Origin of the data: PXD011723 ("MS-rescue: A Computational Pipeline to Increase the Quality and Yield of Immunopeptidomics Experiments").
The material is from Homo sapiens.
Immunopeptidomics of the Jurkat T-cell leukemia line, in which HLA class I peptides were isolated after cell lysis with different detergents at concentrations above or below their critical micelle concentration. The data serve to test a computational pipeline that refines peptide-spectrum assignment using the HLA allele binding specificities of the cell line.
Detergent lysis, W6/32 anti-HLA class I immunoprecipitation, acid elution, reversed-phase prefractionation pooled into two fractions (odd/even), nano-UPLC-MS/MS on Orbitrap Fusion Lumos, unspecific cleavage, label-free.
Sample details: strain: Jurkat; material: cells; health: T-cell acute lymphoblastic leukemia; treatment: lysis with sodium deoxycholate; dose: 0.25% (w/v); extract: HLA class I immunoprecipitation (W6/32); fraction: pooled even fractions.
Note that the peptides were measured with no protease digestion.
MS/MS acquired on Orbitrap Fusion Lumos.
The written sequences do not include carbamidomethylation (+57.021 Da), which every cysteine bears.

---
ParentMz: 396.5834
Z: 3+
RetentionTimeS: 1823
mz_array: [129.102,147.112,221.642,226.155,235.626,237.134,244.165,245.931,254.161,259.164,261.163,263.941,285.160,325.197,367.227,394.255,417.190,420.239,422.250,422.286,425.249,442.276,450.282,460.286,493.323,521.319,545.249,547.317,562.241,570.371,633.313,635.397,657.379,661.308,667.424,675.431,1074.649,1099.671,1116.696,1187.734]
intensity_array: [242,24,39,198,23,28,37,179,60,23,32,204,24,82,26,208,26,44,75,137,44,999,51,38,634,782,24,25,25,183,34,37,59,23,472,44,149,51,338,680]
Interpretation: APRPVPKPRGL
Conf.: 99%
Theoretical neutral mass: 1186.7299 Da
Mass error: -1.3 ppm
Explained intensity: 78%
Bonds covered: 6 of 10
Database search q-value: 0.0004
From protein: Multivesicular body subunit 12A (MVB12A, Q96EY5)
Protein positions: 152-162
Organism: Homo sapiens
Neutral mass: 1186.728 Da
Order not shown by the fragments: P2-R3, P8-L11
Ions assigned:
221.642,y4 2+
226.155,int. PK
254.161,int. PR
261.163,b5 2+
325.197,b3
394.255,a4
422.250,b4
425.249,y4-NH3
442.276,y4
450.282,int. PRPV
493.323,a5
521.319,b5
570.371,y5
667.424,y6
675.431,int. PRPVPK
1099.671,y10-NH3
1116.696,y10
1187.734,p